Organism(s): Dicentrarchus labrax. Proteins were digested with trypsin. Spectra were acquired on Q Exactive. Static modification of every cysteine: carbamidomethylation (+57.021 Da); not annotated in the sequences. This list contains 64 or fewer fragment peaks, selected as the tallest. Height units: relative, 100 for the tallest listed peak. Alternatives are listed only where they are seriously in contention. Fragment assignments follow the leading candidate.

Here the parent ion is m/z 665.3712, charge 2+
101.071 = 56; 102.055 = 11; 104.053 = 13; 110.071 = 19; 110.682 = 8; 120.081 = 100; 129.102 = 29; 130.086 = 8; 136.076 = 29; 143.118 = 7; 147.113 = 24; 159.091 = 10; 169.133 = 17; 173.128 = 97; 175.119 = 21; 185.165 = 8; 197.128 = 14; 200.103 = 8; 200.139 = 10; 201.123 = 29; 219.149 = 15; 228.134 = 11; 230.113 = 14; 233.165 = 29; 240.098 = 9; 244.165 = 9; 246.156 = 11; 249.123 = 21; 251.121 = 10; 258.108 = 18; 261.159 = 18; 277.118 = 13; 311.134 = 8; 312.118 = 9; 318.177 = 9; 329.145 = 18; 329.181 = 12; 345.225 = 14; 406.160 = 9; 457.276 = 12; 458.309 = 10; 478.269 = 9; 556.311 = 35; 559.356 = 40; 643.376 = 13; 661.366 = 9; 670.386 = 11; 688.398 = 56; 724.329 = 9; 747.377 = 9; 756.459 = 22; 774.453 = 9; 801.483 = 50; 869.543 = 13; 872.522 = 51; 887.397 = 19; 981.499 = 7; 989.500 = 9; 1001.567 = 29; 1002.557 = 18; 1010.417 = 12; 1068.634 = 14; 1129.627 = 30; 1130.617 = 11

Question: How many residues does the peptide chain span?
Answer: It contains 12 residues.

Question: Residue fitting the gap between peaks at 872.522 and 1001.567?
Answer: Spacing 129.045 -> glutamate (E), residue mass 129.043.

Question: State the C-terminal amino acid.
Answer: Residue: arginine (R).

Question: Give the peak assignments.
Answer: 101.071 (Imm-Q) | 102.055 (Imm-E) | 173.128 (a2) | 175.119 (y1) | 201.123 (b2) | 246.156 (y2) | 311.134 (internal QEA-H2O) | 329.145 (internal QEA) | 329.181 (b3) | 345.225 (y3) | 458.309 (y4) | 556.311 (y10-H2O++) | 559.356 (y5) | 670.386 (y6-H2O) | 688.398 (y6) | 801.483 (y7) | 872.522 (y8) | 1001.567 (y9) | 1129.627 (y10)

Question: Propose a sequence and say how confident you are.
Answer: {"TVQEALETLVAR": 0.99}

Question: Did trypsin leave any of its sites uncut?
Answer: Zero.

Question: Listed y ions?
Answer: y1, y2, y3, y4, y5, y6, y7, y8, y9 and y10.

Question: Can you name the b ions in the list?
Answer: b2 and b3.